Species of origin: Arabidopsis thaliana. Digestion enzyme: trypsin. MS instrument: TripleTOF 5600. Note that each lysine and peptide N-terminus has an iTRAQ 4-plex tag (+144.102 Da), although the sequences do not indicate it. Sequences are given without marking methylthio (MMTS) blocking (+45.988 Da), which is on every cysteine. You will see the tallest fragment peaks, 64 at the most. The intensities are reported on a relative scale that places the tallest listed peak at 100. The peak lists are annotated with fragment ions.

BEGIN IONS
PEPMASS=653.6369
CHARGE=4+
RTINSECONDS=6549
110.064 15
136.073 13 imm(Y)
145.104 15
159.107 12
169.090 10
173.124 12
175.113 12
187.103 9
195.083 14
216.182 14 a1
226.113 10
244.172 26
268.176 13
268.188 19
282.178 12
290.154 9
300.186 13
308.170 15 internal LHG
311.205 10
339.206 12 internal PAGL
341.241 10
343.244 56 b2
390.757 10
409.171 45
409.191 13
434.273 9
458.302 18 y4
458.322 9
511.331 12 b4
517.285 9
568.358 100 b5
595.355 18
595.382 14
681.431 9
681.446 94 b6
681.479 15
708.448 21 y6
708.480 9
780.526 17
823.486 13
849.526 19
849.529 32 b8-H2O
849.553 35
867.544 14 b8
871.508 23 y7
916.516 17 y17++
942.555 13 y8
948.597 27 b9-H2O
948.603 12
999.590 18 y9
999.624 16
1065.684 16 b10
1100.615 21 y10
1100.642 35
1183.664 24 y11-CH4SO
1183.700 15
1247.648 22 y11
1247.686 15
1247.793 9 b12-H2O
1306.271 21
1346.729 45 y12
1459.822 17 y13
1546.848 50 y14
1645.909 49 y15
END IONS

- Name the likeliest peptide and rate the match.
  * VVPAGLVSVVSLVM(+15.99)TGAYLHGLIR (prob. 99%)